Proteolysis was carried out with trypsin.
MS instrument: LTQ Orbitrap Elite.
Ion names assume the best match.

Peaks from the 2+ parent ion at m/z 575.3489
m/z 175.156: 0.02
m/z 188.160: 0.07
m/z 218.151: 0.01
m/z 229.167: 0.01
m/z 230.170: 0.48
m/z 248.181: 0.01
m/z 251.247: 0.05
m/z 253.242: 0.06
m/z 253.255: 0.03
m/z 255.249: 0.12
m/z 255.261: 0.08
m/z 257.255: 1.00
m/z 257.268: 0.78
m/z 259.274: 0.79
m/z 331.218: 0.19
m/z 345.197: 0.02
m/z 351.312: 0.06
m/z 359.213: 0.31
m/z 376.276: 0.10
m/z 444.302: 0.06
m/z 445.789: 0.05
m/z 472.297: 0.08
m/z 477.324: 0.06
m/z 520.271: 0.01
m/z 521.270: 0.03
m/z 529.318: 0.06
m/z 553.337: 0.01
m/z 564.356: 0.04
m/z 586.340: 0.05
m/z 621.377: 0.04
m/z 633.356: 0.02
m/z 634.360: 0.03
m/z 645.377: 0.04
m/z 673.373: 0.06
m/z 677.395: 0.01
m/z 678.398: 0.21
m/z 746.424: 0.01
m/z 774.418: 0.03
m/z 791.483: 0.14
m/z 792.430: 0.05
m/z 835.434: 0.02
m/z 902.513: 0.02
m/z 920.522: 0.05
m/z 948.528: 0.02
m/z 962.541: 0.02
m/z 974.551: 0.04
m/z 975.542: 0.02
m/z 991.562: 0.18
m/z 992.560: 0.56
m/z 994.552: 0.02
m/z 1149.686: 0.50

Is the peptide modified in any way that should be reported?
Yes. Mods: a TMT 6/10/11-plex tag on the N-terminus and a TMT 6/10/11-plex tag on K7.

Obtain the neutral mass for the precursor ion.
By the relation M = (m/z − 1.00728) × 2, M is 1148.683 Da.

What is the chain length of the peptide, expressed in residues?
It has 7 residues.

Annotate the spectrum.
230.170 [tag ion], 331.218 [a1], 359.213 [b1], 376.276 [y1], 444.302 [a2], 472.297 [b2], 477.324 [y2], 529.318 [b3], 564.356 [y3], 586.340 [b4], 621.377 [y4], 645.377 [a5], 673.373 [b5], 678.398 [y5], 746.424 [a6], 774.418 [b6], 791.483 [y6], 1149.686 [precursor]

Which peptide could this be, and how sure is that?
(tmt)-EIGGSTK(tmt)
Estimated confidence: 99%

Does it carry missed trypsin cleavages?
No missed sites.

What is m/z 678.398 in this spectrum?
The m/z 678.398 peak is y5, meaning the last 5 residues (GGSTK), charge 1+.

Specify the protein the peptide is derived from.
Zona pellucida sperm-binding protein 4 (A0A3Q2CVQ4), residues 478 to 484; it is shared, with other genes numbering 4.

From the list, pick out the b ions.
b1, b2, b3, b4, b5 and b6.